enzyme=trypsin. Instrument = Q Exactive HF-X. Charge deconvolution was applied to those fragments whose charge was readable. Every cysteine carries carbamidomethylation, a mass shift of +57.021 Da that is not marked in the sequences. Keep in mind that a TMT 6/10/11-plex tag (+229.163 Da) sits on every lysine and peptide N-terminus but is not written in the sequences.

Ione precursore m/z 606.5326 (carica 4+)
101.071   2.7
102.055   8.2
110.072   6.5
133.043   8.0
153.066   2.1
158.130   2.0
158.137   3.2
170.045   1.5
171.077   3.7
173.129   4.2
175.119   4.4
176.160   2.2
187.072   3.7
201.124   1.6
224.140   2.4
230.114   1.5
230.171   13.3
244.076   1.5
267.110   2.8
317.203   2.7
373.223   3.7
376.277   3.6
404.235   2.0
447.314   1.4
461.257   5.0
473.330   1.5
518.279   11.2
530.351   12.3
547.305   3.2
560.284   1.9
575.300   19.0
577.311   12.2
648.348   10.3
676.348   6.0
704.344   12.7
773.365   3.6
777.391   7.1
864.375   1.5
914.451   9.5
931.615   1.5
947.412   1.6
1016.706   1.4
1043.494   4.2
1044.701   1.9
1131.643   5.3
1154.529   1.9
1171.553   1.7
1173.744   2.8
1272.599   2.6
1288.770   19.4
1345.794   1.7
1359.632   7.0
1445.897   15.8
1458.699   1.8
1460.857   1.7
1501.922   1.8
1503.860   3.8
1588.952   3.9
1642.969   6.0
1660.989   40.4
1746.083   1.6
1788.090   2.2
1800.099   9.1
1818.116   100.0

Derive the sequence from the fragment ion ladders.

The precursor's neutral mass is 2422.101 Da, given m/z 606.5326 and charge 4+.

y series from the C-terminal end, starting value H2O + H+ (19.018):
y1 175.119: +156.101 = R
y 577.311: +402.192 = an open gap
y 648.348: +71.037 = A
y 777.391: +129.043 = E
y 914.451: +137.060 = H
y 1043.494: +129.043 = E
y 1171.553: +128.059 = Q
y 1272.599: +101.046 = T
y 1359.632: +87.033 = S
y 1458.699: +99.067 = V
Beyond the last y ion, up to the whole peptide (MH+): 964.41 = an open gap

b series, read from the N-terminus, beginning at a proton (1.007):
b1 317.203: +316.196 = S with the terminal +229.16
b2 404.235: +87.032 = S
b3 461.257: +57.022 = G
b4 518.279: +57.022 = G
b5 575.300: +57.021 = G
b6 704.344: +129.044 = E
b7 864.375: +160.031 = C(+57.02)

Between the cleavages of b 864.375 and y 1458.699, by the precursor mass: 101.04 = T

The steps fix SSGGGECTVSTQEHEA[gap 402.192]R, where a mass stands for residues that they leave open.

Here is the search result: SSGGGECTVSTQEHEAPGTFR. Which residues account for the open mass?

402.192: PGTF, 402.190 by calculation
The peptide's calculated mass is 2422.102 Da.

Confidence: 99%
Peak annotations: {"y1": 175.12, "y5": 577.31, "y6": 648.35, "y7": 777.39, "y8": 914.45, "y9": 1043.49, "y10": 1171.55, "y11": 1272.60, "y12": 1359.63, "y13": 1458.70, "b1": 317.20, "b2": 404.24, "b3": 461.26, "b4": 518.28, "b5": 575.30, "b6": 704.34, "b7": 864.38, "y5-NH3": 560.28, "y10-NH3": 1154.53, "b8-H2O": 947.41, "a5": 547.31, "a6": 676.35, "imm Q": 101.07, "imm E": 102.06, "imm H": 110.07, "imm C(cam)": 133.04, "cleaved tag": 230.17}